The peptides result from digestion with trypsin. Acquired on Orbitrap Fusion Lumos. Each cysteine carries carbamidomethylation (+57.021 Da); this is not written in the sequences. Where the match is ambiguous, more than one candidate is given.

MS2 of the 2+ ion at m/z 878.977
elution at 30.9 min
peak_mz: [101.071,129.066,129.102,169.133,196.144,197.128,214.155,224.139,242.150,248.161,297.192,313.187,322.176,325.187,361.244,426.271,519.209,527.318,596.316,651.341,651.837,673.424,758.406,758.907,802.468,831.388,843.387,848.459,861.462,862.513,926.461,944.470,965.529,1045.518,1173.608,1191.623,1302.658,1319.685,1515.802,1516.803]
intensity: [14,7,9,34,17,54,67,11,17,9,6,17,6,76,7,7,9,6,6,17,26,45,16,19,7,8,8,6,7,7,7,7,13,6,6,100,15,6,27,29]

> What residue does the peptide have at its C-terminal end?
K, lysine.

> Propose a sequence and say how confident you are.
QIPVQPEYEPSKLTK, 0.99

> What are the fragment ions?
- a(1), 101.071
- y(1)-H2O, 129.102
- internal PV-CO, 169.133
- internal PV, 197.128
- a(2), 214.155
- b(2)-H2O, 224.139
- b(2), 242.150
- y(2), 248.161
- internal PSK, 313.187
- b(3)-NH3, 322.176
- internal PVQ, 325.187
- y(3), 361.244
- internal PSKL, 426.271
- internal PEYE, 519.209
- internal PSKLT, 527.318
- y(10)++, 596.316
- y(11)-H2O++, 651.341
- y(11)-NH3++, 651.837
- y(6), 673.424
- y(13)++, 758.406
- y(13)++ 13C, 758.907
- y(7), 802.468
- y(8), 965.529
- y(10)-H2O, 1173.608
- y(10), 1191.623
- y(11)-NH3, 1302.658
- y(11), 1319.685
- y(13), 1515.802
- y(13) 13C, 1516.803

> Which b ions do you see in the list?
b2.